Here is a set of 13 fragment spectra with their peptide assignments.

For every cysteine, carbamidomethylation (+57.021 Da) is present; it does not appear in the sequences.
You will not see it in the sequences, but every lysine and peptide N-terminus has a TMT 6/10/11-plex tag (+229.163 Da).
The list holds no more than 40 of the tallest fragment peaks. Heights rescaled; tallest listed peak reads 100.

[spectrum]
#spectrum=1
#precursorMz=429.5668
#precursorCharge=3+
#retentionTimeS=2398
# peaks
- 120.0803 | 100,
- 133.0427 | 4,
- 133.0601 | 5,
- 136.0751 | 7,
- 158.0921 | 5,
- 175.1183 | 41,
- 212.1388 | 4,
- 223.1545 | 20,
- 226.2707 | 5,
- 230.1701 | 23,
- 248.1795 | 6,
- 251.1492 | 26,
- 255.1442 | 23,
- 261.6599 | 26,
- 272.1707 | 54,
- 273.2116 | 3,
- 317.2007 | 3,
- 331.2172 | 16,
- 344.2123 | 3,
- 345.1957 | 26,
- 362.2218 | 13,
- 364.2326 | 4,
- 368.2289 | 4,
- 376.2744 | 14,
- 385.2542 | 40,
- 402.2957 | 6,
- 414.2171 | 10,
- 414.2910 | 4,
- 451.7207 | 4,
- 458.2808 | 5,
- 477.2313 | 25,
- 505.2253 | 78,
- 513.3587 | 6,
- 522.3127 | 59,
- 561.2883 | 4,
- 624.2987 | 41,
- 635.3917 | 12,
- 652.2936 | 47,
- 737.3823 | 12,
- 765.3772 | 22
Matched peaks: 175.1183 -> y1, 272.1707 -> y2, 385.2542 -> y3, 522.3127 -> y4, 261.6599 -> y4^2+, 635.3917 -> y5, 345.1957 -> b1, 505.2253 -> b2, 652.2936 -> b3, 765.3772 -> b4, 451.7207 -> b5^2+, 158.0921 -> y1-NH3, 255.1442 -> y2-NH3, 368.2289 -> y3-NH3, 317.2007 -> a1, 477.2313 -> a2, 624.2987 -> a3, 737.3823 -> a4, 223.1545 -> internal LH-CO, 251.1492 -> internal LH, 364.2326 -> internal LHL, 120.0803 -> imm. F, 133.0427 -> imm. C(cam), 230.1701 -> intact tag
Top candidate: DCFLHLPR
Confidence: secure, 99%
Mods: only the fixed ones; Matched intensity: 86%; Protein match: Peroxisomal ATPase PEX1 (PEX1, O43933); Order taken from the database: none

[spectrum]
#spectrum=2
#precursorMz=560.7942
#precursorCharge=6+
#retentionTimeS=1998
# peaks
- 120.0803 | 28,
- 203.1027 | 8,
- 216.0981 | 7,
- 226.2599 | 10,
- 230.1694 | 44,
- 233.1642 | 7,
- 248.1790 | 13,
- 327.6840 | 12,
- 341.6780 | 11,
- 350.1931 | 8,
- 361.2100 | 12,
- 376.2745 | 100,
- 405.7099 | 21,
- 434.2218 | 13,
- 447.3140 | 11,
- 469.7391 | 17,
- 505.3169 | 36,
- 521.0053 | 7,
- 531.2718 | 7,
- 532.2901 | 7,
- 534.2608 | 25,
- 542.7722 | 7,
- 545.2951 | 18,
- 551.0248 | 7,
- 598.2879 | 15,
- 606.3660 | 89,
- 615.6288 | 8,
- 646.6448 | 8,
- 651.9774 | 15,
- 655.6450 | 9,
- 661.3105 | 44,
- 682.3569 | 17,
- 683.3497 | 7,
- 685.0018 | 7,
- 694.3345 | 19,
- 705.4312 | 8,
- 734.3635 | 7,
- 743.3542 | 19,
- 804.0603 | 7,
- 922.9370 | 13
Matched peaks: 376.2745 -> y1, 505.3169 -> y2, 606.3660 -> y3, 705.4312 -> y4, 361.2100 -> b1, 545.2951 -> b3, 682.3569 -> b4, 341.6780 -> b4^2+, 405.7099 -> b5^2+, 434.2218 -> b6^2+, 469.7391 -> b7^2+, 534.2608 -> b8^2+, 598.2879 -> b9^2+, 922.9370 -> b14^2+, 615.6288 -> b14^3+, 661.3105 -> b15^3+, 694.3345 -> b16^3+, 743.3542 -> b17^3+, 216.0981 -> internal SQ, 120.0803 -> imm. F, 230.1694 -> intact tag
Top candidate: MPSHQGAEQQQQQHHVFISQVVTEK
Confidence: secure, 99%
Mods: only the fixed ones; Matched intensity: 77%; Protein match: Protein transport protein Sec31A (SEC31A, O94979); Order taken from the database: P2-S3, Q10-H14, I18-V21

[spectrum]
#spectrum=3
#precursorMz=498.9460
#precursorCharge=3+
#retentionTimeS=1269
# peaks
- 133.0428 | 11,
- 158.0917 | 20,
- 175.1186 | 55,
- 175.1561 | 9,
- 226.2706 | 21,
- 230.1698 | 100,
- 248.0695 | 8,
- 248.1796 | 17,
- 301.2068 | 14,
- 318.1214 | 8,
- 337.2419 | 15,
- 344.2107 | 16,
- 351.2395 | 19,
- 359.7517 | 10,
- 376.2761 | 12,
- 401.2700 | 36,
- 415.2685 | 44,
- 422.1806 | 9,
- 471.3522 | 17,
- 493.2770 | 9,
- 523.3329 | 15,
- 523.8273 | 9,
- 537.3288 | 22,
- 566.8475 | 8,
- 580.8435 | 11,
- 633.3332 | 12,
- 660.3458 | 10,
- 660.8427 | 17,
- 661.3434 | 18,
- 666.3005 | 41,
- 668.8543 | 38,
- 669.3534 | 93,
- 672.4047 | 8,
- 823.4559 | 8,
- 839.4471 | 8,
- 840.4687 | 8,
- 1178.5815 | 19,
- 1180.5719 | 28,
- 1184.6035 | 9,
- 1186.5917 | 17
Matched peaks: 175.1186 -> y1, 422.1806 -> y3, 666.3005 -> y5, 344.2107 -> b1, 351.2395 -> b2^2+, 415.2685 -> b3^2+, 537.3288 -> b5^2+, 580.8435 -> b6^2+, 158.0917 -> y1-NH3, 318.1214 -> y2-NH3, 133.0428 -> imm. C(cam), 230.1698 -> intact tag
Top candidate: NKQPFSCR
Confidence: secure, 99%
Mods: only the fixed ones; Matched intensity: 42%; Protein match: Very long chain fatty acid elongase 5 (ELOVL5, Q9NYP7); Order taken from the database: P4-F5

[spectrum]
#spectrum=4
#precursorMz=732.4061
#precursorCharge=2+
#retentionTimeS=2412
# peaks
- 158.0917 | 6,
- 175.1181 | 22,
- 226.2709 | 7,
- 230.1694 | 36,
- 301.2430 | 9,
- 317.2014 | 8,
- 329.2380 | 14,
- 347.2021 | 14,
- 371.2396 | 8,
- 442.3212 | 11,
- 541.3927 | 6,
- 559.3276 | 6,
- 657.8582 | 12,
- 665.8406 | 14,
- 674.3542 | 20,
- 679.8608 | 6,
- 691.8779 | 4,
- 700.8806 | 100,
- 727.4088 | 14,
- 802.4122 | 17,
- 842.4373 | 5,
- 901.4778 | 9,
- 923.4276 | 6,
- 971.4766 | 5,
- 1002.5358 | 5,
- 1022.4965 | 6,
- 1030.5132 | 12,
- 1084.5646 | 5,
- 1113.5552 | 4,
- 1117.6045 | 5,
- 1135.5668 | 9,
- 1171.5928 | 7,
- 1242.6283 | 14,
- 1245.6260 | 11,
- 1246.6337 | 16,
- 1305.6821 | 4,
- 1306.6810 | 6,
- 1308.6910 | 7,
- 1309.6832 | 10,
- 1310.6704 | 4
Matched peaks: 175.1181 -> y1, 347.2021 -> y3, 923.4276 -> y9, 1022.4965 -> y10, 1135.5668 -> y11, 329.2380 -> b1, 442.3212 -> b2, 541.3927 -> b3, 1117.6045 -> b9, 158.0917 -> y1-NH3, 301.2430 -> a1, 230.1694 -> intact tag
Top candidate: VLVASATMDTAR
Confidence: probable, 90%
Mods: only the fixed ones; Matched intensity: 30%; Protein match: Pre-mRNA-splicing factor ATP-dependent RNA helicase DHX16 (DHX16, O60231); Order taken from the database: A4-D9, T10-A11

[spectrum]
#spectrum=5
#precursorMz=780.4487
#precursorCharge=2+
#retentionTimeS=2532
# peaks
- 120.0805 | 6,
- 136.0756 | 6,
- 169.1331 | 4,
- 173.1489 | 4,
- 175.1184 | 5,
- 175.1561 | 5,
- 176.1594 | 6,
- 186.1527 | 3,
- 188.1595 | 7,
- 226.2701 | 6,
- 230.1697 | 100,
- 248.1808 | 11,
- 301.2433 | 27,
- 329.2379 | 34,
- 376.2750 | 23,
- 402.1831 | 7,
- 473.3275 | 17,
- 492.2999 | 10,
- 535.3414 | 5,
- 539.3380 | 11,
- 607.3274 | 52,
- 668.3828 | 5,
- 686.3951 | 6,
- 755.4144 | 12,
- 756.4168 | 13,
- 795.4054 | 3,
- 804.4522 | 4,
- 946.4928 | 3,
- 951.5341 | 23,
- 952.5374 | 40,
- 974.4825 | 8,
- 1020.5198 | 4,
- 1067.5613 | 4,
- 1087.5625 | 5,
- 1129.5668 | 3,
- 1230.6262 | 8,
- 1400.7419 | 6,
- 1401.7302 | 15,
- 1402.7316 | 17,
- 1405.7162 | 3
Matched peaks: 376.2750 -> y1, 473.3275 -> y2, 329.2379 -> b1, 686.3951 -> b4, 974.4825 -> b6, 1087.5625 -> b7, 607.3274 -> y8-H2O^2+, 668.3828 -> b4-H2O, 301.2433 -> a1, 402.1831 -> internal CQL, 230.1697 -> intact tag
Top candidate: VLEDCQLPK
Confidence: secure, 99%
Mods: only the fixed ones; Matched intensity: 53%; Protein match: Pericentrin (PCNT, O95613); Order taken from the database: L2-D4, C5-Q6

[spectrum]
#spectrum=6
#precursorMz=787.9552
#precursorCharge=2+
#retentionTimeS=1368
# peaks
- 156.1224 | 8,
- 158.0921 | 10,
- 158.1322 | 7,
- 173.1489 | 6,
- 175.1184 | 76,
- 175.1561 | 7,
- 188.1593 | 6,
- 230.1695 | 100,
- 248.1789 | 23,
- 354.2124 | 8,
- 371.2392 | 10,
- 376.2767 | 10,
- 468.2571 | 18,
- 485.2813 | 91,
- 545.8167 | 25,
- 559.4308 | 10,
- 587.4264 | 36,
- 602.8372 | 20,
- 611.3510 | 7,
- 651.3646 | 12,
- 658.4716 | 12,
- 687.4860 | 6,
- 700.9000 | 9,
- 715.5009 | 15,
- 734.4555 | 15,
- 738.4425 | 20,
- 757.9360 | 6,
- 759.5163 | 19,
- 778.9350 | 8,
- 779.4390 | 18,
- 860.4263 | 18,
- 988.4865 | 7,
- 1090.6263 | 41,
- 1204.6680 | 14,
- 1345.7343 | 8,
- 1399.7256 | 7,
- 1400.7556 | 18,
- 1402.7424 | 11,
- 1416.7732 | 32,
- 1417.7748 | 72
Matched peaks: 175.1184 -> y1, 371.2392 -> y3, 485.2813 -> y4, 860.4263 -> y7, 988.4865 -> y8, 587.4264 -> b1, 1090.6263 -> b5, 545.8167 -> b5^2+, 1204.6680 -> b6, 602.8372 -> b6^2+, 651.3646 -> b7^2+, 700.9000 -> b8^2+, 158.0921 -> y1-NH3, 354.2124 -> y3-NH3, 468.2571 -> y4-NH3, 559.4308 -> a1, 687.4860 -> a2, 779.4390 -> precursor-NH3^2+, 230.1695 -> intact tag
Top candidate: KQPYDNPVR
Confidence: secure, 99%
Mods: only the fixed ones; Matched intensity: 63%; Protein match: Transmembrane 9 superfamily member 4 (TM9SF4, Q92544); Order taken from the database: P3-D5

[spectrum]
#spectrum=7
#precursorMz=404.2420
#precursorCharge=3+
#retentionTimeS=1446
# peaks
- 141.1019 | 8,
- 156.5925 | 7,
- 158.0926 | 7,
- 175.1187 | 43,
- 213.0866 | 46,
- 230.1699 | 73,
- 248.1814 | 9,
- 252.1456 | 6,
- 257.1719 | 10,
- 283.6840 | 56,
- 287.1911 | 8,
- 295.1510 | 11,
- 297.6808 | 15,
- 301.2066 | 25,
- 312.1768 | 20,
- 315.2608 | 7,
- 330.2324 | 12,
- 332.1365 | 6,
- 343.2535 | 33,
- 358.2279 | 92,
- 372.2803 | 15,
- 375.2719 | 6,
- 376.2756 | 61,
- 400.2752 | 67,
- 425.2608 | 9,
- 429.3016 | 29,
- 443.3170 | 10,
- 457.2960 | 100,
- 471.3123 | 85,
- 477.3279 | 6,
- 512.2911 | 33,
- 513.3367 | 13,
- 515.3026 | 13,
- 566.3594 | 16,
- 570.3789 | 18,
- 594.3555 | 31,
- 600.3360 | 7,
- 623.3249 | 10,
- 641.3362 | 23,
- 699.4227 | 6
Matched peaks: 175.1187 -> y1, 312.1768 -> y2, 156.5925 -> y2^2+, 425.2608 -> y3, 512.2911 -> y4, 641.3362 -> y5, 301.2066 -> b1, 400.2752 -> b2, 471.3123 -> b3, 570.3789 -> b4, 699.4227 -> b5, 158.0926 -> y1-NH3, 295.1510 -> y2-NH3, 623.3249 -> y5-H2O, 372.2803 -> a2, 443.3170 -> a3, 230.1699 -> intact tag
Top candidate: AVAVESIHR
Confidence: secure, 99%
Mods: only the fixed ones; Matched intensity: 44%; Protein match: Protein MON2 homolog (MON2, Q7Z3U7); Order taken from the database: none

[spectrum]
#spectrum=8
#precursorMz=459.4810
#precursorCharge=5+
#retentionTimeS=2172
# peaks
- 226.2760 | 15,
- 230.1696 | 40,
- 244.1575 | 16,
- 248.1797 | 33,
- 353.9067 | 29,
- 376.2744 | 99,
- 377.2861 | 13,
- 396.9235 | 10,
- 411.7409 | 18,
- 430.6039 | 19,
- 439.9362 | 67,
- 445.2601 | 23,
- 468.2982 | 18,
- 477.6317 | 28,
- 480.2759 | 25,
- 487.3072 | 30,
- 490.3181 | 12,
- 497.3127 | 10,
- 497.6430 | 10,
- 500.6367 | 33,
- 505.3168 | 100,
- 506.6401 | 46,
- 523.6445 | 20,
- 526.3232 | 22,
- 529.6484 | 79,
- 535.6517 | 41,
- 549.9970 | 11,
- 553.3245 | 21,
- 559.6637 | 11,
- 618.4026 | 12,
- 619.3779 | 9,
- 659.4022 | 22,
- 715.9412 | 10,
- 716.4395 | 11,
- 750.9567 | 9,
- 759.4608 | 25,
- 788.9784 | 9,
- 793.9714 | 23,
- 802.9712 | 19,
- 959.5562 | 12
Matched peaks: 376.2744 -> y1, 505.3168 -> y2, 618.4026 -> y3, 553.3245 -> y8^2+, 353.9067 -> b3^3+, 396.9235 -> b4^3+, 659.4022 -> b5^2+, 439.9362 -> b5^3+, 715.9412 -> b6^2+, 477.6317 -> b6^3+, 759.4608 -> b7^2+, 506.6401 -> b7^3+, 802.9712 -> b8^2+, 535.6517 -> b8^3+, 959.5562 -> b11^2+, 487.3072 -> y2-H2O, 244.1575 -> y2-H2O^2+, 480.2759 -> y7-NH3^2+, 750.9567 -> b7-NH3^2+, 793.9714 -> b8-H2O^2+, 230.1696 -> intact tag, 716.4395 -> b6^2+ isotope
Top candidate: KKDEELSSALEK
Confidence: secure, 99%
Mods: only the fixed ones; Matched intensity: 66%; Protein match: Tumor susceptibility gene 101 protein (TSG101, Q99816); Order taken from the database: K1-D3

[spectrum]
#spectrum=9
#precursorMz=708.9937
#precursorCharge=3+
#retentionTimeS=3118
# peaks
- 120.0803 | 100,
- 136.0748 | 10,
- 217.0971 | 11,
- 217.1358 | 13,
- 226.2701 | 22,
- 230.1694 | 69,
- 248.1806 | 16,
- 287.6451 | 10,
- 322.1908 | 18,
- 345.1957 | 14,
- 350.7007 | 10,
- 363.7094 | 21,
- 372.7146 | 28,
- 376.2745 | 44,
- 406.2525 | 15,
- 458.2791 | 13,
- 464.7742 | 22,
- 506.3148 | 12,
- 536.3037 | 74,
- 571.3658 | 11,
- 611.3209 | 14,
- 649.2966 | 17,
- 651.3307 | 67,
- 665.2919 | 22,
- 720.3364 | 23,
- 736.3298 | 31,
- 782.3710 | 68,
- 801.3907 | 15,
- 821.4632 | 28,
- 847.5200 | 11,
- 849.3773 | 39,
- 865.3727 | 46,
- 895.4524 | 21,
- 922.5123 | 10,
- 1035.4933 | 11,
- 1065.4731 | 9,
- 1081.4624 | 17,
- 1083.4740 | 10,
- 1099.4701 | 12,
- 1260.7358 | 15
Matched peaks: 376.2745 -> y1, 536.3037 -> y2, 651.3307 -> y3, 782.3710 -> y4, 895.4524 -> y5, 665.2919 -> b4, 736.3298 -> b5, 865.3727 -> b6, 1099.4701 -> b8, 1081.4624 -> b8-H2O, 120.0803 -> imm. F, 230.1694 -> intact tag
Top candidate: M(+15.99)ACGAEFSMIMDCK
Confidence: probable, 85%
Alternative assignments: MACGAEFSM(+15.99)IMDCK (outside chance, 15%)
Mods: oxidation on M1; Matched intensity: 56%; Protein match: Protein RCC2 (RCC2, Q9P258); Order taken from the database: M1-G4, F7-S8

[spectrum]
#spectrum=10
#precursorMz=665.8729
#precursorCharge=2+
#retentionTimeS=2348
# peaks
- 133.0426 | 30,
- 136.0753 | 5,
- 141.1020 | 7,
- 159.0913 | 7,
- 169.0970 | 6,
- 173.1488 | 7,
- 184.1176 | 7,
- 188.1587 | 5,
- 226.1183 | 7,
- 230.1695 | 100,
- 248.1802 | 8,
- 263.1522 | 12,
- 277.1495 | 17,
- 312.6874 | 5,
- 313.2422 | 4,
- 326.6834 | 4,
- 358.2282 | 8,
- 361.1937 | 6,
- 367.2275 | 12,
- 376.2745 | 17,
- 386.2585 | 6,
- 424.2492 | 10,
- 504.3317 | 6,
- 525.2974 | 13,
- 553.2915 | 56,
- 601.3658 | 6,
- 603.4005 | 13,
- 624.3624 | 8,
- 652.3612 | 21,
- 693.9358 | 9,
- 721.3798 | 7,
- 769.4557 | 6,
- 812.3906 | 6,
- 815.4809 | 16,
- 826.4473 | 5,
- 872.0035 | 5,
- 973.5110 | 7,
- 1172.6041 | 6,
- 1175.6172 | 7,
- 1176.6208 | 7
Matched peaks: 376.2745 -> y1, 826.4473 -> y5, 973.5110 -> y6, 358.2282 -> b1, 230.1695 -> intact tag
Top candidate: QFSSFEK
Confidence: probable, 90%
Mods: only the fixed ones; Matched intensity: 28%; Protein match: Antiviral innate immune response receptor RIG-I (RIGI, O95786); Order taken from the database: S3-E6

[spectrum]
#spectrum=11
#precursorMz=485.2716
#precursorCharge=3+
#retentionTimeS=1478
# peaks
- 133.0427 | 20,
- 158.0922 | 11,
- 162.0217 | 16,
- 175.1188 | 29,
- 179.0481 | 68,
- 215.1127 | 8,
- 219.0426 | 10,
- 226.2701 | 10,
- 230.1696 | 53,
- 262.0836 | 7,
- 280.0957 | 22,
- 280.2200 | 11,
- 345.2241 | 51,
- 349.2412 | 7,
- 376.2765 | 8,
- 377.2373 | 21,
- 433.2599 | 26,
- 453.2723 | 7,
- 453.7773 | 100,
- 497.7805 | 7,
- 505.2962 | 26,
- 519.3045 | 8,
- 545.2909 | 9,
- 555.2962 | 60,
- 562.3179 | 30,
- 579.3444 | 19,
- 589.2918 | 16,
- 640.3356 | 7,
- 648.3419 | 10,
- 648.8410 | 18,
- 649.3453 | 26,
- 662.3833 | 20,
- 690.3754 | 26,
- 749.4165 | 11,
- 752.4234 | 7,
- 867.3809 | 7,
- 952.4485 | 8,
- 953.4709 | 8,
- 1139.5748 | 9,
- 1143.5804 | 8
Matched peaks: 175.1188 -> y1, 345.2241 -> y3, 589.2918 -> y5, 867.3809 -> y7, 433.2599 -> b3^2+, 497.7805 -> b4^2+, 555.2962 -> b5^2+, 158.0922 -> y1-NH3, 215.1127 -> y2-NH3, 230.1696 -> intact tag
Top candidate: KYDEDLGR
Confidence: secure, 99%
Mods: only the fixed ones; Matched intensity: 33%; Protein match: Spermatogenesis-associated serine-rich protein 2 (SPATS2, Q86XZ4); Order taken from the database: Y2-D3, L6-G7

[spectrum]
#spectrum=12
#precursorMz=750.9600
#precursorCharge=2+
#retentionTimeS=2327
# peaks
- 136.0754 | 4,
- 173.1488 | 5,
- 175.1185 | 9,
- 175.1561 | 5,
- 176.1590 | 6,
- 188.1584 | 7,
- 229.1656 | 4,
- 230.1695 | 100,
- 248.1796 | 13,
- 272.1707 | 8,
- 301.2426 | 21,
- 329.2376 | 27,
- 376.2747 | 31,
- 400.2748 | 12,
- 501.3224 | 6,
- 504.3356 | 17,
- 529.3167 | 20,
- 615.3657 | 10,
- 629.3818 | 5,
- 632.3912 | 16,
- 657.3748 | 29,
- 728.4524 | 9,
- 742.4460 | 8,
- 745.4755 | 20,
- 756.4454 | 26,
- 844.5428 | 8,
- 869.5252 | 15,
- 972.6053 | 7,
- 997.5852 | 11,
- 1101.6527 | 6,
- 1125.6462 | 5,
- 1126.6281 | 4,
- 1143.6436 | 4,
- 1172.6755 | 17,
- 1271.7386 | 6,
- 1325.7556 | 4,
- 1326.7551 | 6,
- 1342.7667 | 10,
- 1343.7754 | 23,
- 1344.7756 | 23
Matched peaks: 376.2747 -> y1, 504.3356 -> y2, 632.3912 -> y3, 745.4755 -> y4, 844.5428 -> y5, 972.6053 -> y6, 1101.6527 -> y7, 1172.6755 -> y8, 329.2376 -> b1, 400.2748 -> b2, 529.3167 -> b3, 657.3748 -> b4, 756.4454 -> b5, 869.5252 -> b6, 997.5852 -> b7, 1125.6462 -> b8, 615.3657 -> y3-NH3, 728.4524 -> y4-NH3, 301.2426 -> a1, 501.3224 -> a3, 629.3818 -> a4, 742.4460 -> precursor-NH3^2+, 230.1695 -> intact tag
Top candidate: VAEQVLQQK
Confidence: secure, 99%
Mods: only the fixed ones; Matched intensity: 75%; Protein match: Interferon-induced 35 kDa protein (IFI35, P80217); Order taken from the database: none

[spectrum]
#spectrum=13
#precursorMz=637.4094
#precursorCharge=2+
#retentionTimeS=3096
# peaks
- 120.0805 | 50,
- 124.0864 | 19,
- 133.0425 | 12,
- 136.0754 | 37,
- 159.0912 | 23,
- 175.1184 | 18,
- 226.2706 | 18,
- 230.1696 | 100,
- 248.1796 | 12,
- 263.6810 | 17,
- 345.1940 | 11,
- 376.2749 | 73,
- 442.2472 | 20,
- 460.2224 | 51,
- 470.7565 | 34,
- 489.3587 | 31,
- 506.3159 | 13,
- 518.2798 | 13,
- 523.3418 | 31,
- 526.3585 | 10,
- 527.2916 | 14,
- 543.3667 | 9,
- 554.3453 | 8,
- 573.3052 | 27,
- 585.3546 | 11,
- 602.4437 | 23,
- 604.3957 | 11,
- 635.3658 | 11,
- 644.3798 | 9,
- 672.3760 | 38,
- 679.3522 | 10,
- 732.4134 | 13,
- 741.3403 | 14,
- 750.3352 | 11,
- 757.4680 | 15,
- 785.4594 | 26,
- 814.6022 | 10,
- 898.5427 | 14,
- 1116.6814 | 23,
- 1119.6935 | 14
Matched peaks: 376.2749 -> y1, 489.3587 -> y2, 602.4437 -> y3, 814.6022 -> y5, 345.1940 -> b1, 460.2224 -> b2, 573.3052 -> b3, 672.3760 -> b4, 785.4594 -> b5, 898.5427 -> b6, 644.3798 -> a4, 757.4680 -> a5, 230.1696 -> intact tag
Top candidate: DDLVLLK
Confidence: secure, 99%
Mods: only the fixed ones; Matched intensity: 47%; Protein match: Syntaxin-17 (STX17, P56962); Order taken from the database: none

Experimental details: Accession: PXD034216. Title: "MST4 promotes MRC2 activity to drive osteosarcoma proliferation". The sample was obtained from Homo sapiens. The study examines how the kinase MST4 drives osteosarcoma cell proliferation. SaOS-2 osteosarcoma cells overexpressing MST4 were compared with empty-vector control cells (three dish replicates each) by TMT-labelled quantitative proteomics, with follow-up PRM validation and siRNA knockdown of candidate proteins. Cell pellets lysed in SDT buffer, FASP trypsin digestion, TMT 6-plex labelling, high-pH reverse-phase fractionation, nanoLC C18 separation, Orbitrap data-dependent top10 HCD acquisition in positive mode. Cleaved with trypsin. For these measurements the instrument was Orbitrap Fusion and fragmentation was done by HCD.